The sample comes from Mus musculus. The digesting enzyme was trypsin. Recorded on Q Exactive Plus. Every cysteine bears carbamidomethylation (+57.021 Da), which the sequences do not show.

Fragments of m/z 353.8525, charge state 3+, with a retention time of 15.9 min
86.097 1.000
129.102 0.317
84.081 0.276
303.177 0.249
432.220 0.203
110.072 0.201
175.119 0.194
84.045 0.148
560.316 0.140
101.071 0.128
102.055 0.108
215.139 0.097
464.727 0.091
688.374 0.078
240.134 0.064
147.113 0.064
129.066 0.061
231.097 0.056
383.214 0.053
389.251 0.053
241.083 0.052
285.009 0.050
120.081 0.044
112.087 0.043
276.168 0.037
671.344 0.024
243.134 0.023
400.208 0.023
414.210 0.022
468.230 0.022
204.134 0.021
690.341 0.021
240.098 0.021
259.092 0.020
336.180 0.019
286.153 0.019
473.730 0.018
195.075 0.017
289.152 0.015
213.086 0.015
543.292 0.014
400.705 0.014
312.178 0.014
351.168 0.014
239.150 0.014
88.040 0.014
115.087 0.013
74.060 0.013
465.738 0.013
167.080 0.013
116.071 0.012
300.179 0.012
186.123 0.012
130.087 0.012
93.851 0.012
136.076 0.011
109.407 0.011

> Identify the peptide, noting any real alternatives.
1. IEEQKEQR, 99%

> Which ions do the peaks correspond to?
86.097	immonium L/I
84.081	immonium K-NH3
303.177	y_2
432.220	y_3
175.119	y_1
84.045	immonium E-H2O
560.316	y_4
101.071	immonium Q
102.055	immonium E
215.139	a_2
464.727	y_7-H2O^2
688.374	y_5
231.097	internal EE-CO
241.083	internal EE-H2O
112.087	immonium R-NH3
671.344	y_5-NH3
243.134	b_2
400.208	y_6-H2O^2
414.210	y_3-H2O
259.092	internal EE
336.180	y_5-NH3^2
286.153	y_2-NH3
473.730	y_7^2
543.292	y_4-NH3